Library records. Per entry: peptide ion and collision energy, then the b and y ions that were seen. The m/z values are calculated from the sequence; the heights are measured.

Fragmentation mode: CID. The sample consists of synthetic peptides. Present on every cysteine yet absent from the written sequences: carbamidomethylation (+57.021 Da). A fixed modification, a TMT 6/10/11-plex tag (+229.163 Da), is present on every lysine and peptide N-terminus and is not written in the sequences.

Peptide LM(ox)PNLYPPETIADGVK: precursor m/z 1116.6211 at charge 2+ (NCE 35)
(343.254 89) = b1
(376.276 178) = y1
(475.344 36) = y2
(490.290 161) = b2
(531.306 18) = y8++
(532.366 856) = y3
(628.358 71) = y10++
(647.393 107) = y4
(701.385 36) = b4
(718.430 125) = y5
(814.469 143) = b5
(823.454 18) = y13++
(831.514 36) = y6
(871.980 18) = y14++
(932.561 125) = y7
(945.498 36) = y15++
(977.533 660) = b6
(1061.604 36) = y8
(1074.586 18) = b7
(1158.657 54) = y9
(1255.710 999) = y10
(1300.681 36) = b9
(1401.729 18) = b10
(1418.773 125) = y11
(1531.857 36) = y12
(1700.877 107) = b13
(1742.953 71) = y14

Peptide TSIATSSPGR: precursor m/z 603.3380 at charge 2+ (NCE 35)
(175.119 240) = y1
(232.140 19) = y2
(302.656 148) = y6++
(329.193 130) = y3
(331.218 240) = b1
(338.175 37) = y7++
(394.717 55) = y8++
(416.225 999) = y4
(418.250 259) = b2
(503.257 407) = y5
(531.334 462) = b3
(675.342 333) = y7
(703.419 259) = b5
(788.426 314) = y8
(790.451 204) = b6
(875.458 351) = y9
(877.483 426) = b7
(974.536 19) = b8
(1031.557 389) = b9

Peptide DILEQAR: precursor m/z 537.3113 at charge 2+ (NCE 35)
(175.119 200) = y1
(246.156 30) = y2
(345.197 569) = b1
(374.215 649) = y3
(458.281 390) = b2
(503.257 100) = y4
(571.365 659) = b3
(616.341 280) = y5
(700.408 999) = b4
(729.425 599) = y6
(828.466 529) = b5
(899.504 350) = b6